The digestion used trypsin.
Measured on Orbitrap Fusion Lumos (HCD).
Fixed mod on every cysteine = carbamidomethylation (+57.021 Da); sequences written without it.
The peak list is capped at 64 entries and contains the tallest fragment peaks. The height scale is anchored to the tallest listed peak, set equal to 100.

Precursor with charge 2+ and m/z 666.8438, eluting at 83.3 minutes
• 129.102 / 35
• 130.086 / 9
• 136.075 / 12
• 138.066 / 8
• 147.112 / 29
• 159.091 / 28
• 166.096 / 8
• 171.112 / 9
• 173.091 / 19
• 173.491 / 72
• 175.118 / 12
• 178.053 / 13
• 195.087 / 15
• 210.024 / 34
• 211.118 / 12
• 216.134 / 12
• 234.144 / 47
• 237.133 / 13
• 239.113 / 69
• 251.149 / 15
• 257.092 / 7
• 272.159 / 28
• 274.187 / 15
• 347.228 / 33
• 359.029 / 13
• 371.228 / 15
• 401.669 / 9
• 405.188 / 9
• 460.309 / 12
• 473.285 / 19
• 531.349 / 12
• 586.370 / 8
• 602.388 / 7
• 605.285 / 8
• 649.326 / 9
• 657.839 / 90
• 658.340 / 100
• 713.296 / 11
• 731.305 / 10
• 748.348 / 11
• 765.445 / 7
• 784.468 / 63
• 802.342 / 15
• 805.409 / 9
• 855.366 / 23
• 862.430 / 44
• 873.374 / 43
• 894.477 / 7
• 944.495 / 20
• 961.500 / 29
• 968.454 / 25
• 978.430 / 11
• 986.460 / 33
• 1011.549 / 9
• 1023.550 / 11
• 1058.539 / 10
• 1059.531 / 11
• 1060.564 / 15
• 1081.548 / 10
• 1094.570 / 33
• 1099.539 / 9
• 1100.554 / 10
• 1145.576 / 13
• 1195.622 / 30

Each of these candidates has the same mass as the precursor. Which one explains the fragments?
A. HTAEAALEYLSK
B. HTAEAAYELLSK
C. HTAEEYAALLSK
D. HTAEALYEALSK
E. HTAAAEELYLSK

Option C. In terms of matched b and y ions, the counts are 10 for A, 12 for B, 18 for C, 10 for D and 9 for E.

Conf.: very strong, 99%
Matched peaks:
147.112: y_1
234.144: y_2
347.228: y_3
460.309: y_4
531.349: y_5
602.388: y_6
765.445: y_7
894.477: y_8
1023.550: y_9
1094.570: y_10
1195.622: y_11
239.113: b_2
731.305: b_6
802.342: b_7
401.669: b_7 2+
873.374: b_8
986.460: b_9
1099.539: b_10
129.102: y_1-H2O
130.086: y_1-NH3
216.134: y_2-H2O
713.296: b_6-H2O
855.366: b_8-H2O
968.454: b_9-H2O
1081.548: b_10-H2O
211.118: a_2
657.839: prec-H2O 2+
658.340: prec-NH3 2+
173.091: TA internal
136.075: Y immonium